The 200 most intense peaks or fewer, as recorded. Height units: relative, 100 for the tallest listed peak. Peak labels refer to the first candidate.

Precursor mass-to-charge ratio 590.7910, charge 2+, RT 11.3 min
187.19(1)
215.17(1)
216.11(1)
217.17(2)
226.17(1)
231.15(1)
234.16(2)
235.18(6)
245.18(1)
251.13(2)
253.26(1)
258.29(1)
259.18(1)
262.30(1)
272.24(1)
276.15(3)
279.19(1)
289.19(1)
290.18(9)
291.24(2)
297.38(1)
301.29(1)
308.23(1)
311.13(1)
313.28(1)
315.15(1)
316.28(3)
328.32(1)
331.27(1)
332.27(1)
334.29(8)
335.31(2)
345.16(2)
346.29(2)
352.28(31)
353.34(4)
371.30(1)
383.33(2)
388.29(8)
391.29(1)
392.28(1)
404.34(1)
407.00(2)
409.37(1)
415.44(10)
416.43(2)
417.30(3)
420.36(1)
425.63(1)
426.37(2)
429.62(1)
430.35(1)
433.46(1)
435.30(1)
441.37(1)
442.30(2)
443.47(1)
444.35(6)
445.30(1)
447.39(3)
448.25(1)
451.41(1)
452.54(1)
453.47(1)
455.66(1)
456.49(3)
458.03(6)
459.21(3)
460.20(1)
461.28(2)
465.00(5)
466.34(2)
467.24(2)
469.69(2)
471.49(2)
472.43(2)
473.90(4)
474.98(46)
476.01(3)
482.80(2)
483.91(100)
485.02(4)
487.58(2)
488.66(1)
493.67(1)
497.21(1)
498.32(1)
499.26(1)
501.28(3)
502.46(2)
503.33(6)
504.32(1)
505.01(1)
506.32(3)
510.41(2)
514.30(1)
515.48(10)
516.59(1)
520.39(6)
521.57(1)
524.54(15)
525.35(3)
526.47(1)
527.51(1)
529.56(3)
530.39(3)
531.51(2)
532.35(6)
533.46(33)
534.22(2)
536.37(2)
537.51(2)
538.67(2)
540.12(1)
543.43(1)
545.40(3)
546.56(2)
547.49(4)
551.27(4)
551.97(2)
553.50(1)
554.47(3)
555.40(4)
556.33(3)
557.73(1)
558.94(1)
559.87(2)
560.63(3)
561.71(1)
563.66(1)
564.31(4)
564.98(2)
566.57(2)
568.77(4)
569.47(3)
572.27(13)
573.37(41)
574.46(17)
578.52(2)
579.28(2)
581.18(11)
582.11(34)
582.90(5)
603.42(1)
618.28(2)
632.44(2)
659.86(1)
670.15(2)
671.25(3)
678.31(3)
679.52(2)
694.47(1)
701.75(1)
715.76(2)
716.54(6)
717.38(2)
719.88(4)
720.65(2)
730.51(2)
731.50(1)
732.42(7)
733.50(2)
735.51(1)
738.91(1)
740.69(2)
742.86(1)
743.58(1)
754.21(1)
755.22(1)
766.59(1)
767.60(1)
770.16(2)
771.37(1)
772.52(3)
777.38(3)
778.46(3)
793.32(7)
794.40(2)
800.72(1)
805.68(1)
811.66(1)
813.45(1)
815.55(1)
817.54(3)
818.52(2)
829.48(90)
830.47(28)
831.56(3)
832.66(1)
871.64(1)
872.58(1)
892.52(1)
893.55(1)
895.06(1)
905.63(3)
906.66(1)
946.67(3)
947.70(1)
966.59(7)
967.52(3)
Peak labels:
* 388.29 = y3+
* 503.33 = y4+
* 618.28 = y5+
* 732.42 = y6+
* 829.48 = y7+
* 415.44 = y7++
* 966.59 = y8+
* 483.91 = y8++
* 352.28 = b3+
* 678.31 = b6+
* 793.32 = b7+
* 474.98 = y8-H2O++
* 334.29 = b3-H2O+
* 545.40 = b5-H2O+
* 582.11 = prec-H2O++
* 353.34 = b3+ iso1
* 504.32 = y4+ iso1
* 733.50 = y6+ iso1
* 794.40 = b7+ iso1
* 830.47 = y7+ iso1
* 967.52 = y8+ iso1
Assignment: TIHPNDDVNR
Conf.: 0.99
Alternative assignments: n/a
Mods: none
Chemical formula: C48H77N17O18
Mass error: +3.6 ppm
Explained intensity: 46%
Cleavages seen: 6 of 9
Organism: Bacillus subtilis
Observed mass: 1179.567 Da

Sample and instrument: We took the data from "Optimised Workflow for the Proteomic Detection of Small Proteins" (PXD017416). Taxon: Bacillus subtilis subsp. subtilis str. 168. Recorded for this sample: strain: 168 trp+; material: cells (intracellular proteins); extract: Arg-C digest; method: LTQ Orbitrap Elite, CID. Peptides were fragmented with CID. Expect fragment mass errors of up to 0.5 m/z.